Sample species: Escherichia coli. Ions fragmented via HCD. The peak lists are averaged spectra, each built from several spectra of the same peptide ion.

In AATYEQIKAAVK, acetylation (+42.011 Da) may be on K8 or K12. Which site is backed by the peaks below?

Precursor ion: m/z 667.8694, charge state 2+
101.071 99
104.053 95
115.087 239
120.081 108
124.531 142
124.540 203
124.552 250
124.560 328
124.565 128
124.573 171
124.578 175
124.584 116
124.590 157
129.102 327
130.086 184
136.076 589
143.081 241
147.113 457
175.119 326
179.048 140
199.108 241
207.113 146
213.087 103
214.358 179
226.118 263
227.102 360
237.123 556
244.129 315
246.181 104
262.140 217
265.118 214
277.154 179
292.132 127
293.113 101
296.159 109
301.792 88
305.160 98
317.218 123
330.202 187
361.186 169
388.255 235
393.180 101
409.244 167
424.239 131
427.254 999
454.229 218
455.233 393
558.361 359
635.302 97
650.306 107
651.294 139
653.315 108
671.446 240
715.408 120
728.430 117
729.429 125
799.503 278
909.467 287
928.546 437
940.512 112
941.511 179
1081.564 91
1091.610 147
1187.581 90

The location is K8: AATYEQIK[+42.0106]AAVK. When tested against y1 at 147.113, y3 at 317.218 and y4 at 388.255, the placement at K8 holds and the placement at K12 does not.

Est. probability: 99%
Identified fragments: 101.07 = immonium Q | 115.09 = a2 | 129.10 = y1-H2O | 130.09 = y1-NH3 | 136.08 = immonium Y | 143.08 = b2 | 147.11 = y1 | 226.12 = b3-H2O | 244.13 = b3 | 246.18 = y2 | 317.22 = y3 | 388.26 = y4 | 558.36 = y5 | 671.45 = y6 | 799.50 = y7 | 928.55 = y8 | 1091.61 = y9